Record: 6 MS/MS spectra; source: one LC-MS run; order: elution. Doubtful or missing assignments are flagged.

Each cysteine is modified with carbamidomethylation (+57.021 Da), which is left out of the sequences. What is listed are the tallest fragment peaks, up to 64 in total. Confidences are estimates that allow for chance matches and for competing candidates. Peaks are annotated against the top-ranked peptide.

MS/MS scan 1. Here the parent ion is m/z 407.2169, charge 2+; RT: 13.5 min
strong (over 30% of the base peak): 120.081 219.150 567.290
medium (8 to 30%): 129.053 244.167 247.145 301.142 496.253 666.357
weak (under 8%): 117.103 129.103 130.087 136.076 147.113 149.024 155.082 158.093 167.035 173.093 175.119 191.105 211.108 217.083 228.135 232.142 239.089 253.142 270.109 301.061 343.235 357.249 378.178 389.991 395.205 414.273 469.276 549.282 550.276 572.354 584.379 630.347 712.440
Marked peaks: 175.119 is y1 +R; 232.142 is y2 +G; 395.205 is y3 +Y; 496.253 is y4 +T; 567.290 is y5 +A; 666.357 is y6 +V; 247.145 is b2 +FV; 158.093 is y1-NH3; 378.178 is y3-NH3; 549.282 is y5-H2O; 219.150 is a2; 155.082 is internal AT-H2O; 173.093 is internal AT; 120.081 is imm. F; 136.076 is imm. Y
Rank 1: FVATYGR (very high)
Calculated mass: 812.4181 Da
From protein: RNA-binding protein Musashi homolog 2 (MSI2, Q96DH6)
Neutral mass: 812.419 Da

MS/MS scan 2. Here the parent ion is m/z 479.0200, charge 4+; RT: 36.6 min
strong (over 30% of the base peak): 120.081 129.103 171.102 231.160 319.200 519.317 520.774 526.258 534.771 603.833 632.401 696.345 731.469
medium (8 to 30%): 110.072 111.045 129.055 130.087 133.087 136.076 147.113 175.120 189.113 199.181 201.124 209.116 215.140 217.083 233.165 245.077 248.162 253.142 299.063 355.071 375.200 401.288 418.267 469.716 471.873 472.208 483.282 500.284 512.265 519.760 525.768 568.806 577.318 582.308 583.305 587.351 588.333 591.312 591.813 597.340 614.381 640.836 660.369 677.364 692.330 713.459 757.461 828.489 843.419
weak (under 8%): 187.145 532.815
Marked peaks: 147.113 is y1 +K; 248.162 is y2 +T; 319.200 is y3 +A; 418.267 is y4 +V; 519.317 is y5 +T; 632.401 is y6 +L; 731.469 is y7 +V; 500.284 is b5; 597.340 is b6 +P; 129.103 is y1-H2O; 130.087 is y1-NH3; 201.124 is y4-NH3²⁺; 713.459 is y7-H2O; 469.716 is b9-H2O²⁺; 526.258 is b10-H2O²⁺
Rank 1: KGDAKPEDN(deam)LLVLTVATK (low); KGDAKPEDNLLVLTVATK picked at isotope +1 (low)
A deamidated peptide is hard to tell from a heavier isotope of the unmodified one.
From protein: Procollagen-lysine,2-oxoglutarate 5-dioxygenase 1 (PLOD1, Q02809)
Neutral mass: 1912.051 Da

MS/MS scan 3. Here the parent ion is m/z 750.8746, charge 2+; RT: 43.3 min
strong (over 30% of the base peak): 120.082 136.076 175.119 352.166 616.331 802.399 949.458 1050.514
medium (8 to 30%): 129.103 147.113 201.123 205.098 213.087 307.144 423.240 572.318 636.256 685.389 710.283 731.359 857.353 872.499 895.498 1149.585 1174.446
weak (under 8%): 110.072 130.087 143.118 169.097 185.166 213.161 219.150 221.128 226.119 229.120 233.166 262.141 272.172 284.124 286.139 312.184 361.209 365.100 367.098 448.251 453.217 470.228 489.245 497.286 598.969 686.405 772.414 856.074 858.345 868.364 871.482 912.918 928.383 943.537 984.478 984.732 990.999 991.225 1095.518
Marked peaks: 147.113 is y1 +K; 262.141 is y2 +D; 361.209 is y3 +V; 616.331 is y6 +PAS; 731.359 is y7 +D; 802.399 is y8 +A; 949.458 is y9 +F; 1050.514 is y10 +T; 1149.585 is y11 +V; 205.098 is b2 +FG; 352.166 is b3 +F; 129.103 is y1-H2O; 130.087 is y1-NH3; 169.097 is internal PA; 201.123 is internal VT; 213.087 is internal DP; 284.124 is internal ADP; 470.228 is internal PASVD; 120.082 is imm. F
Rank 1: FGFVTFADPASVDK (very high)
Calculated mass: 1499.7296 Da
From protein: RNA-binding protein Musashi homolog 2 (MSI2, Q96DH6)
Neutral mass: 1499.735 Da

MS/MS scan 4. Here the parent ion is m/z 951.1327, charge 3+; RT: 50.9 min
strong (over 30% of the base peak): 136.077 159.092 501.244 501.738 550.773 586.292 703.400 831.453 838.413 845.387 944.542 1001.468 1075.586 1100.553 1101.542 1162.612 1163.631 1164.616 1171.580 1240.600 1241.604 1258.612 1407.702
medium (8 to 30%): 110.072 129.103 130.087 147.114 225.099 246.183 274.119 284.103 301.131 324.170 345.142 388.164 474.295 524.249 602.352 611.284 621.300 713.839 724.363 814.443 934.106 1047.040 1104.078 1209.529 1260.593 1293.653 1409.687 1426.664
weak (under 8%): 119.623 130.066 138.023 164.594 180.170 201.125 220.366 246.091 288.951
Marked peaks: 147.114 is y1 +K; 246.183 is y2 +V; 474.295 is y4 +DL; 602.352 is y5 +Q; 703.400 is y6 +T; 831.453 is y7 +Q; 944.542 is y8 +L; 1075.586 is y9 +M; 1162.612 is y10 +S; 1293.653 is y11 +M; 1407.702 is y12 +N; 225.099 is b2 +HS; 324.170 is b3 +V; 524.249 is b5 +AE; 611.284 is b6 +S; 724.363 is b7 +L; 838.413 is b8 +N; 1001.468 is b9 +Y; 501.244 is b9²⁺; 1100.553 is b10 +V; 550.773 is b10²⁺; 1171.580 is b11 +A; 586.292 is b11²⁺; 1258.612 is b12 +S; 845.387 is b15²⁺ +WNM; 129.103 is y1-H2O; 130.087 is y1-NH3; 814.443 is y7-NH3; 1240.600 is b12-H2O; 621.300 is b12-NH3²⁺; 1426.664 is b13-H2O; 713.839 is b13-H2O²⁺; 201.125 is internal SL; 246.091 is internal NM; 274.119 is internal SW; 301.131 is internal WN; 345.142 is internal TQD; 388.164 is internal SWN; 110.072 is imm. H; 136.077 is imm. Y; 159.092 is imm. W; 1241.604 is b12-H2O iso1
Rank 1: HSVAESLNYVASWNMSMLQTQDLVK (very high)
Calculated mass: 2850.3681 Da
From protein: Delta(3,5)-Delta(2,4)-dienoyl-CoA isomerase, mitochondrial (ECH1, Q13011)
Neutral mass: 2850.376 Da

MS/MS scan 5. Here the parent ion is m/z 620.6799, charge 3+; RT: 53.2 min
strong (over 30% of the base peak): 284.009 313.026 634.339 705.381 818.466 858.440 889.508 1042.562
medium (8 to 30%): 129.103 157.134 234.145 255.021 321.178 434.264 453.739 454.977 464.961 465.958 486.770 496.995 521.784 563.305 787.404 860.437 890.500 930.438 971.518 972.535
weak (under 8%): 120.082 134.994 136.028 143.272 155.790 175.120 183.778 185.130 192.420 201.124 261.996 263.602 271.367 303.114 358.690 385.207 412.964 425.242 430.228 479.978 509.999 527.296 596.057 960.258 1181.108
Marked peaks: 234.145 is y2 +SK; 321.178 is y3 +S; 434.264 is y4 +I; 563.305 is y5 +E; 634.339 is y6 +A; 705.381 is y7 +A; 818.466 is y8 +L; 889.508 is y9 +A; 358.690 is b6²⁺; 787.404 is b7 +A; 858.440 is b8 +A; 971.518 is b9 +L; 1042.562 is b10 +A; 521.784 is b10²⁺; 129.103 is y1-H2O; 157.134 is internal AL-CO; 185.130 is internal AL; 201.124 is internal IS; 385.207 is internal LAAE
Rank 1: KEVMLDAALALAAEISSK (very high)
Calculated mass: 1859.0074 Da
From protein: Delta(3,5)-Delta(2,4)-dienoyl-CoA isomerase, mitochondrial (ECH1, Q13011)
Neutral mass: 1859.018 Da

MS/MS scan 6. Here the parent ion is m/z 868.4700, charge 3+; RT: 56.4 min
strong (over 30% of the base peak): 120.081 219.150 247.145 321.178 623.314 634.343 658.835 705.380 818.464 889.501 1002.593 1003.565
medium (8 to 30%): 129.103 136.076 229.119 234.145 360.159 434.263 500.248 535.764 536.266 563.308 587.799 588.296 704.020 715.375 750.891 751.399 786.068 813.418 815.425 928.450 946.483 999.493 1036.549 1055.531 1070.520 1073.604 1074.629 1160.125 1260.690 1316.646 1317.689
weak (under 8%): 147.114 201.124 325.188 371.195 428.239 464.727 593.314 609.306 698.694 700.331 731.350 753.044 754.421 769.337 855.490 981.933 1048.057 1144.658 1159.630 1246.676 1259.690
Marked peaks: 147.114 is y1 +K; 234.145 is y2 +S; 321.178 is y3 +S; 434.263 is y4 +I; 563.308 is y5 +E; 634.343 is y6 +A; 705.380 is y7 +A; 818.464 is y8 +L; 889.501 is y9 +A; 1002.593 is y10 +L; 1144.658 is y12 +AA; 1259.690 is y13 +D; 1036.549 is y20²⁺; 1159.630 is y22²⁺ +VF; 129.103 is y1-H2O; 201.124 is internal IS; 219.150 is internal VF-CO; 229.119 is internal EV; 247.145 is internal VF; 360.159 is internal FPD; 371.195 is internal LDAA; 120.081 is imm. F; 1160.125 is y22²⁺ iso1
Rank 1: (ac)-SRVFPDKEVMLDAALALAAEISSK (high); SRVFPDK(ac)EVMLDAALALAAEISSK (very low)
Same sequence; the site is what is uncertain.
Calculated mass: 2602.3676 Da
From protein: Delta(3,5)-Delta(2,4)-dienoyl-CoA isomerase, mitochondrial (ECH1, Q13011)
Neutral mass: 2602.388 Da

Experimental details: Organism: Homo sapiens. Ion dissociation was performed by HCD.